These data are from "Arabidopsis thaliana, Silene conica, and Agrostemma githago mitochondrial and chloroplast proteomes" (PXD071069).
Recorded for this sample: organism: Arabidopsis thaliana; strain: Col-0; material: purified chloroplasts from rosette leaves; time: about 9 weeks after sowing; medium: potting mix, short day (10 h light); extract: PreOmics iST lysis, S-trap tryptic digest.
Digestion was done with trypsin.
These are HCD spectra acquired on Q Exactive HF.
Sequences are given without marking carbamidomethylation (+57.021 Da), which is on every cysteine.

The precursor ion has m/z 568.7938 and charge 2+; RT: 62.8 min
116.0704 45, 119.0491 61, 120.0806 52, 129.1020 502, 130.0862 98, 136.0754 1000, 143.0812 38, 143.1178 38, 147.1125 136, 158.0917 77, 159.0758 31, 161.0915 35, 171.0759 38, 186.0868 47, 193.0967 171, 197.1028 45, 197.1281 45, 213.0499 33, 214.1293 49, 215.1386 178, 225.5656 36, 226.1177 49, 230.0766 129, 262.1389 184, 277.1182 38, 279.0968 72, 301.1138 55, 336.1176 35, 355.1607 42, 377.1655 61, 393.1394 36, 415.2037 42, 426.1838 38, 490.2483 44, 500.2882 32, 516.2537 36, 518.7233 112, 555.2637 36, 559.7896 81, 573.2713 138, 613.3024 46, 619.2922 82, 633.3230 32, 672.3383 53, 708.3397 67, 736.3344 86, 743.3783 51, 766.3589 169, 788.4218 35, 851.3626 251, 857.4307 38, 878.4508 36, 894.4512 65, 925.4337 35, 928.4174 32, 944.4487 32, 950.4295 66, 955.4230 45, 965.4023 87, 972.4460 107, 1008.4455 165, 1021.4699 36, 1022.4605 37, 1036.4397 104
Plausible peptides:
#1 EIKFELDDK 99%
PTMs: none; Theoretical neutral mass: 1135.5761 Da; Matched intensity: 30%; Stretches of unproven order: E1-I2
Annotation:
147.1125  y1
262.1389  y2
377.1655  y3
490.2483  y4
619.2922  y5
766.3589  y6
894.4512  y7
129.1020  y1-18
130.0862  y1-17
500.2882  b4-18
857.4307  b7-18
215.1386  a2
559.7896  precursor-18(2+)
120.0806  F immonium